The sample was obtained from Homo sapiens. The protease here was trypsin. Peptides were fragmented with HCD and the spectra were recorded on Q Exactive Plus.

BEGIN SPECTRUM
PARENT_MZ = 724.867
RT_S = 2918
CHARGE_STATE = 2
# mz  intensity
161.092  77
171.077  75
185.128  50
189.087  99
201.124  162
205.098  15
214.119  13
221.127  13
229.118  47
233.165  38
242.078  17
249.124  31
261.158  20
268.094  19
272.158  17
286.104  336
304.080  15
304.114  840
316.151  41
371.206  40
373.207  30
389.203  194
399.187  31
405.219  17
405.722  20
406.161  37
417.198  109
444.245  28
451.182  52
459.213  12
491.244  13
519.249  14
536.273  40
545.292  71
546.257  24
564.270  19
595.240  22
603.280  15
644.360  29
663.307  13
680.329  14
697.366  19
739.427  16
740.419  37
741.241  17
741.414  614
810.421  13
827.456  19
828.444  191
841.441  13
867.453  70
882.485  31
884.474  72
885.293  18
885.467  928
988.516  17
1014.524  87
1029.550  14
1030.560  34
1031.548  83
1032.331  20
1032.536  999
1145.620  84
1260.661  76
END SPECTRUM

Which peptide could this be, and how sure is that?
TSDIFGSPVTATSR(+10.01), 99%

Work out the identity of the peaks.
y10 = 1032.536, y9 = 885.467, b3 = 304.114, y7 = 741.414, b3-H2O = 286.104, a4 = 389.203, y8 = 828.444, int(VT) = 201.124, b4 = 417.198, b2 = 189.087, y10-H2O = 1014.524, y11 = 1145.620, a2 = 161.092, b2-H2O = 171.077, y5 = 545.292, y9-H2O = 867.453, y1 = 185.128, int(DI) = 229.118, int(SDI) = 316.151, y7++ = 371.206, a5 = 536.273, int(IF-CO) = 233.165, b4-H2O = 399.187, y3 = 373.207, y6 = 644.360, y4 = 444.245, b5-H2O = 546.257, int(IF) = 261.158, y8-H2O++ = 405.722, b5 = 564.270, y2 = 272.158, int(FG) = 205.098, b6-H2O = 603.280